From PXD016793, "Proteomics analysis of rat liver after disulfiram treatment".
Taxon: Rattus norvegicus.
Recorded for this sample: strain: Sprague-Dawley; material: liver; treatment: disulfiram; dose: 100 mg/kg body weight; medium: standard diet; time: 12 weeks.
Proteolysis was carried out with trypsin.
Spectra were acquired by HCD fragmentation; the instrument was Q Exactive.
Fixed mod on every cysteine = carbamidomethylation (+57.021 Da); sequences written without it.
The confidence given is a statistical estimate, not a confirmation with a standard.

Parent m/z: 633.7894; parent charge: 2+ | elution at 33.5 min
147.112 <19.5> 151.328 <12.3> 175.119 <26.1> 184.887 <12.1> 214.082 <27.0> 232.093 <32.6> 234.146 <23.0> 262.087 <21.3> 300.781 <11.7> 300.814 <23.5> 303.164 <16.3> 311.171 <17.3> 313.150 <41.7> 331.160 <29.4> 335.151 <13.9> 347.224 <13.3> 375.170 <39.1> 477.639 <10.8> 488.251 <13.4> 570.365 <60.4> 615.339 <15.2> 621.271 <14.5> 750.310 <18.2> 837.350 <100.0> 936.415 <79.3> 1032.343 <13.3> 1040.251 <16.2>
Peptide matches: {"SGSVVSENTACR": "almost certain, 99%"}
Modifications: only the fixed ones
Theoretical neutral mass: 1265.5670 Da
Share of listed intensity explained: 55%
Cleavages seen: 7 of 11
From protein: Ethanolamine-phosphate phospho-lyase (Etnppl, M0R7F6)
Residues: 446-457
Taxon: Rattus norvegicus
Precursor neutral mass: 1265.564 Da
Residues whose order the peaks leave open: S1-S3, N8-A10
Marked peaks: y1 = 175.119, b3-H2O = 214.082, b3 = 232.093, a4 = 303.164, b4-H2O = 313.150, b4 = 331.160, y2 = 335.151, y5 = 621.271, y6 = 750.310, y7 = 837.350, y8 = 936.415